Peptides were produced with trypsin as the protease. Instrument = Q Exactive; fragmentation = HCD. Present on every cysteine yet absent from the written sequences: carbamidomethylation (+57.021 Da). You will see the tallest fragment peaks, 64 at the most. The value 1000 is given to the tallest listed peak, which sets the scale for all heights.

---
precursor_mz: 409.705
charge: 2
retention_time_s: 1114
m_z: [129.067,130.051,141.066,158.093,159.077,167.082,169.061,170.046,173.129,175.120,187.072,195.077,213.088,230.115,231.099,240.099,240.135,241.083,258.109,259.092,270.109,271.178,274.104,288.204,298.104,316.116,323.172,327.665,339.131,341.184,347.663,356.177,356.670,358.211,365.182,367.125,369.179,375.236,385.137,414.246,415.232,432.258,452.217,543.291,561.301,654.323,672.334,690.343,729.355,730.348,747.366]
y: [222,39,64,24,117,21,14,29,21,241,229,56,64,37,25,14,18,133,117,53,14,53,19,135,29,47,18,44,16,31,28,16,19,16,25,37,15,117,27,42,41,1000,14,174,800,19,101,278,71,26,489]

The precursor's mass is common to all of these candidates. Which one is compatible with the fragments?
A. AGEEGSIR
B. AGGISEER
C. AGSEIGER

Candidate A. Number of matched b and y ions: 9 for A, 4 for B and 4 for C.

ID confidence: almost certain
Peaks accounted for: 432.258 (y4), 561.301 (y5), 747.366 (y7), 690.343 (y6), 175.120 (y1), 187.072 (int(GE)), 129.067 (b2), 543.291 (y5-H2O), 288.204 (y2), 241.083 (int(EE-H2O)), 258.109 (b3), 159.077 (int(GE-CO)), 375.236 (y3), 672.334 (y6-H2O), 729.355 (y7-H2O), 259.092 (int(EE)), 271.178 (y2-NH3), 316.116 (int(GEE)), 414.246 (y4-H2O), 415.232 (y4-NH3), 230.115 (a3), 298.104 (int(GEE-H2O)), 231.099 (int(EE-CO)), 365.182 (y7-H2O(2+)), 158.093 (y1-NH3), 274.104 (int(EGS)), 358.211 (y3-NH3), 169.061 (int(GE-H2O)), 240.099 (b3-H2O)